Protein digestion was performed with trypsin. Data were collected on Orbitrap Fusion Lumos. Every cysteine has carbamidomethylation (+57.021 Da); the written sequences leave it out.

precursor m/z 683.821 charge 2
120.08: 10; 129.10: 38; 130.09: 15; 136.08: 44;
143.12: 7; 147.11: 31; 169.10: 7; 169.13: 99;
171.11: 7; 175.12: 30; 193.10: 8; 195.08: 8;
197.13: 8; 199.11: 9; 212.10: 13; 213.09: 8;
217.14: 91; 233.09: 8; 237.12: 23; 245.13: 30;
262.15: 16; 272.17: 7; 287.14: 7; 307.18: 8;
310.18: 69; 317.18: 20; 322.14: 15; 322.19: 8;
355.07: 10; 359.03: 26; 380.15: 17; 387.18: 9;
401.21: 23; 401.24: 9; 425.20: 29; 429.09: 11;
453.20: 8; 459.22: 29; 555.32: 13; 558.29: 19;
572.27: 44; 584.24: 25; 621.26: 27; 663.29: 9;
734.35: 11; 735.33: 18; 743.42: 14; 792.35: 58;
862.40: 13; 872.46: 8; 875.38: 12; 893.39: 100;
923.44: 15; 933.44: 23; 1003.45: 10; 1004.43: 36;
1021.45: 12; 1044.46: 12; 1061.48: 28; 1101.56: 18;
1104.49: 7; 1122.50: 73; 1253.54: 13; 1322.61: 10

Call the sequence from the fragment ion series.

A precursor at m/z 683.821 with charge 2+ means a neutral mass of 1365.627 Da.

y ions: C-terminus first, starting mass water plus a proton (19.018):
y1 147.11: +128.09 = K
y2 310.18: +163.07 = Y
y3 425.20: +115.02 = D
y4 572.27: +147.07 = F
y5 735.33: +163.06 = Y
y6 792.35: +57.02 = G
y7 893.39: +101.04 = T
y8 1021.45: +128.06 = Q
y9 1122.50: +101.05 = T
y10 1253.54: +131.04 = M
Delta (MH+ - last y): 113.09 = L/I

The matched peptide reads LMTQTGYFDYK and has a calculated mass of 1365.627 Da. Note that the steps do not separate L from I.

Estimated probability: 0.99
Labelled peaks: {"y1-H2O": 129.10, "y1-NH3": 130.09, "imm Y": 136.08, "y1": 147.11, "a2": 217.14, "int MT": 233.09, "b2": 245.13, "int QTG": 287.14, "y2": 310.18, "int TGY": 322.14, "y3": 425.20, "y4": 572.27, "y5": 735.33, "y6": 792.35, "y7-H2O": 875.38, "y7": 893.39, "y8-H2O": 1003.45, "y8-NH3": 1004.43, "y8": 1021.45, "y9-H2O": 1104.49, "y9": 1122.50, "y10": 1253.54}